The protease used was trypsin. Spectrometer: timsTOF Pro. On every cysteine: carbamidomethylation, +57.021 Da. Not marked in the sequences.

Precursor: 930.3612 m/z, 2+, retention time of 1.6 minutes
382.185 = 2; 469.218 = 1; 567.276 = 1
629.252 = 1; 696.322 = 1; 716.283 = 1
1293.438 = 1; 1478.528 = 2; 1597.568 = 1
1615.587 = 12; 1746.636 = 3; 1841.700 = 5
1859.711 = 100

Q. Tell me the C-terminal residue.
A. Lysine, symbol K.

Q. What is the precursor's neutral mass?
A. From (m/z − 1.00728) × 2 we get 1858.708 Da.

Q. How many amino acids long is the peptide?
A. 15 residues.

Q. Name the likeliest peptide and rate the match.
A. LMHSCSCCQEMTTSK - 0.99

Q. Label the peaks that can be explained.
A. 567.276 (y5) | 696.322 (y6 +E) | 1478.528 (y12) | 1615.587 (y13 +H) | 1746.636 (y14 +M) | 382.185 (b3 +LMH) | 469.218 (b4 +S) | 629.252 (b5 +C) | 716.283 (b6 +S) | 1293.438 (b10) | 1597.568 (y13-H2O) | 1859.711 (precursor)

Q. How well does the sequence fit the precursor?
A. From the calculated m/z, 930.3643, an error of -3.3 ppm follows.